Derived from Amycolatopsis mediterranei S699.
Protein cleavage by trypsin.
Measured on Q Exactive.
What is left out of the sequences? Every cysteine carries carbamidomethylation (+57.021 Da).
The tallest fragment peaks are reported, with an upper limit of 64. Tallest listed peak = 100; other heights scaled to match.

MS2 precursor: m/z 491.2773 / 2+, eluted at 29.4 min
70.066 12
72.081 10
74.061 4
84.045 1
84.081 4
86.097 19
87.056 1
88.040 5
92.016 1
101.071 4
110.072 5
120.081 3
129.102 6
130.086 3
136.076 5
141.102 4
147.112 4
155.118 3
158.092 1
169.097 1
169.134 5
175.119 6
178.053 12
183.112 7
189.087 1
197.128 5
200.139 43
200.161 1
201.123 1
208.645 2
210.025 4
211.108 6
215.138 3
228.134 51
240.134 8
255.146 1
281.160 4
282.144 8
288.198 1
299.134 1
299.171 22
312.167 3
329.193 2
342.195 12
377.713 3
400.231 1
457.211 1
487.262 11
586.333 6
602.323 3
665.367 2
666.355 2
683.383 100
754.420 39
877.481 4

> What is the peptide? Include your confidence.
NLAPVSAGPR
P(correct): 0.99
Alternative assignments: -

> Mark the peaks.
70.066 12 Imm-P
72.081 10 Imm-V
74.061 4 ?
84.045 1 ?
84.081 4 ?
86.097 19 Imm-L/I
87.056 1 a1
88.040 5 ?
92.016 1 ?
101.071 4 ?
110.072 5 ?
120.081 3 ?
129.102 6 ?
130.086 3 ?
136.076 5 ?
141.102 4 internal-AP-CO
147.112 4 ?
155.118 3 ?
158.092 1 y1-NH3
169.097 1 internal-AP
169.134 5 internal-PV-CO
175.119 6 y1
178.053 12 ?
183.112 7 ?
189.087 1 ?
197.128 5 internal-PV
200.139 43 a2
200.161 1 ?
201.123 1 ?
208.645 2 ?
210.025 4 ?
211.108 6 b2-NH3
215.138 3 ?
228.134 51 b2
240.134 8 ?
255.146 1 y2-NH3
281.160 4 b3-H2O
282.144 8 b3-NH3
288.198 1 ?
299.134 1 ?
299.171 22 b3
312.167 3 y3-NH3
329.193 2 y3
342.195 12 y7^2
377.713 3 y8^2
400.231 1 y4
457.211 1 ?
487.262 11 y5
586.333 6 y6
602.323 3 ?
665.367 2 y7-H2O
666.355 2 y7-NH3
683.383 100 y7
754.420 39 y8
877.481 4 ?

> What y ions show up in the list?
y1, y3, y4, y5, y6, y7 and y8.